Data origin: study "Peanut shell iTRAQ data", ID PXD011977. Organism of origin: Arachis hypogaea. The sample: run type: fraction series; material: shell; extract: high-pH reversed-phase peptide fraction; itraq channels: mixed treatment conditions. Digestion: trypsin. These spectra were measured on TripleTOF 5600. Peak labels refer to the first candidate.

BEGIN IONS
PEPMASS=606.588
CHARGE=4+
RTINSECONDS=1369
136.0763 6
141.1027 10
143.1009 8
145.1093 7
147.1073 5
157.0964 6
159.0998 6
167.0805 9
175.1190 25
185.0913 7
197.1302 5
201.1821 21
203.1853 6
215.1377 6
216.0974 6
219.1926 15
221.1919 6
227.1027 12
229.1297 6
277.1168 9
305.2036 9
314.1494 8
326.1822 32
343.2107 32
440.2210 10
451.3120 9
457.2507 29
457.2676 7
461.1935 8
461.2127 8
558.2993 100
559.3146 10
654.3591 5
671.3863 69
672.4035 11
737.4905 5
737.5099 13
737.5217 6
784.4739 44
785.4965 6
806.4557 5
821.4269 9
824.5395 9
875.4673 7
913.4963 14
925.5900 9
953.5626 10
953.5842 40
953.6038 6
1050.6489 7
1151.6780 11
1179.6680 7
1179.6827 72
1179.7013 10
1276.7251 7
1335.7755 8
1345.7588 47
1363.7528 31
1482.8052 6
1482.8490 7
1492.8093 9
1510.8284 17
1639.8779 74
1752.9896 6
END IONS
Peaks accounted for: int(PS-CO) 157.0964, int(PS-H2O) 167.0805, y1 175.1190, int(PS) 185.0913, int(LT-H2O) 197.1302, int(LT) 215.1377, int(TN) 216.0974, int(EP) 227.1027, y4++ 229.1297, int(FE) 277.1168, y3-NH3 326.1822, y3 343.2107, y4-NH3 440.2210, y4 457.2507, int(EILT) 457.2676, y5 558.2993, y6-NH3 654.3591, y6 671.3863, b1 737.5099, y7 784.4739, b2 824.5395, y8 913.4963, a3 925.5900, b3 953.5842, b4 1050.6489, b5 1179.6827, b6 1276.7251, a7 1335.7755, b7-H2O 1345.7588, b7 1363.7528, a8 1482.8490, b8-H2O 1492.8093, b8 1510.8284, b9 1639.8779, b10 1752.9896
Shortlist:
#1 (itraq8)-K(itraq8)SEPEPSFEILTNPAR, 99%
Elemental formula: C94[13C]14H175N27[15N]2O33
Matched intensity: 77%
Bonds covered: 14 of 15
Observed mass: 2422.323 Da
Order not fixed by the main ion series: P14-A15